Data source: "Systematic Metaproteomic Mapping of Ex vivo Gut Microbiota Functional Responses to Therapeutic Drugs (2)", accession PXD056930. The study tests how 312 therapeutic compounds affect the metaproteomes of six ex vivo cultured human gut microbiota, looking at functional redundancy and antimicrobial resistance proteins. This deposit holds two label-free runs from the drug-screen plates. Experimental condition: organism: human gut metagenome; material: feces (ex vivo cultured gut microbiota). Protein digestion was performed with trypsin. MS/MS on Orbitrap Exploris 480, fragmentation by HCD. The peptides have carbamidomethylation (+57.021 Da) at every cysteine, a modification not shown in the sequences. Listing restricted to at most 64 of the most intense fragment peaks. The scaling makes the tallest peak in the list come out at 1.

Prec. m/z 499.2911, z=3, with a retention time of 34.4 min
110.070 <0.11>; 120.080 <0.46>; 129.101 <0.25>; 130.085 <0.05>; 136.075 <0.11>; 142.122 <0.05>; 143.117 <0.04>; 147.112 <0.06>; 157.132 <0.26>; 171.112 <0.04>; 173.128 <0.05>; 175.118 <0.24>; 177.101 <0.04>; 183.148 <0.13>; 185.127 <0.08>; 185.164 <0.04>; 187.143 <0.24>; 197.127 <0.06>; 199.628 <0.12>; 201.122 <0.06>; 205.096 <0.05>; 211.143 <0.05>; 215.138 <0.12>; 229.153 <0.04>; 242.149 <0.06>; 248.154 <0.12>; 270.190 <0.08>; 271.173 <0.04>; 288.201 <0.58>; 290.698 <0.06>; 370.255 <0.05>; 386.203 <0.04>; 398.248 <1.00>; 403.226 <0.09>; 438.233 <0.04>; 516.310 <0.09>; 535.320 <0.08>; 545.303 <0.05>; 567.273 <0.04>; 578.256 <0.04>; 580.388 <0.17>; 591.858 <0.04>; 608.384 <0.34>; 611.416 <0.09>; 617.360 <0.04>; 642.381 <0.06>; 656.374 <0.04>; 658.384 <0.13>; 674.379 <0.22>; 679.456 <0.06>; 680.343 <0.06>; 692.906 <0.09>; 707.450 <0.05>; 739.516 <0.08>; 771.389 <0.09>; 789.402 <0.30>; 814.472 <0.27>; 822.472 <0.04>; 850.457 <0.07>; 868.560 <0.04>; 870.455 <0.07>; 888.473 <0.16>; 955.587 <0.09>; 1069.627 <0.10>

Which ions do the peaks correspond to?
175.118 y1 +R | 288.201 y2 +I | 403.226 y3 +D | 516.310 y4 +L | 617.360 y5 +T | 674.379 y6 +G | 789.402 y7 +D | 888.473 y8 +V | 270.190 b2 +RI | 398.248 b3 +Q | 199.628 b3++ | 248.154 b4++ +P | 608.384 b5 +L | 707.450 b6 +V | 822.472 b7 +D | 271.173 y2-NH3 | 386.203 y3-NH3 | 656.374 y6-H2O | 771.389 y7-H2O | 870.455 y8-H2O | 370.255 a3 | 580.388 a5 | 679.456 a6 | 183.148 PL-CO internal | 187.143 TL-CO internal | 197.127 TL-H2O internal | 211.143 PL internal | 215.138 TL internal

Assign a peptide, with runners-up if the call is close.
RIQPLVDGTLDIR
Conf.: confident, 99%
Looks chimeric with: AIGVLEQLR, 2+, precursor 499.80. Ions: 185.127 b2 | 242.149 b3 | 545.303 y4 | 658.384 y5 | 814.472 y7